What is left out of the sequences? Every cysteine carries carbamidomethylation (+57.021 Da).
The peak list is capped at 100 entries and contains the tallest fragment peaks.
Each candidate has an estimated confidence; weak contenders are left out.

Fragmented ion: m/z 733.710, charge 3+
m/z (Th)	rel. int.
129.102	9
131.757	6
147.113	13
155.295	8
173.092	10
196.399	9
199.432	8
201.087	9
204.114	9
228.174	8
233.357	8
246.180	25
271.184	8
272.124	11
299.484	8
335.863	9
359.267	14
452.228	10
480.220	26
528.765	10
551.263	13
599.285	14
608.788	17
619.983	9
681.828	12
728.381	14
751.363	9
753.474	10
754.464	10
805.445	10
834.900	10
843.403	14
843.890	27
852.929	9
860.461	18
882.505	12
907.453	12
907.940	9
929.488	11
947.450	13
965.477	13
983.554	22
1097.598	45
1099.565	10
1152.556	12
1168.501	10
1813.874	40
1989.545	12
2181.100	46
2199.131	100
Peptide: EAAAHAIEATHNTEISGHIVK
Confidence: confident
Modifications: none | Calculated monoisotopic mass: 2198.1080 Da | Explained intensity: 55% | Measured neutral mass: 2198.108 Da | Residues the ladder does not order: E1-A2, A4-H5, I7-T10, I15-H18
Fragment assignments:
- y1+, 147.113
- y2+, 246.180
- y3+, 359.267
- y7+, 753.474
- y8+, 882.505
- y9+, 983.554
- y10+, 1097.598
- y16++, 860.461
- b2+, 201.087
- b3+, 272.124
- b5+, 480.220
- b6+, 551.263
- b10+, 965.477
- b12++, 608.788
- y1-H2O+, 129.102
- b10-H2O+, 947.450
- b17-H2O++, 843.403
- b17-NH3++, 843.890
- a2+, 173.092
- a5+, 452.228
- prec+, 2199.131

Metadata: The study covers Spodoptera frugiperda and Trichoplusia ni. Protease: trypsin. Fragment peaks have been charge-reduced to 1+ wherever their charge could be determined.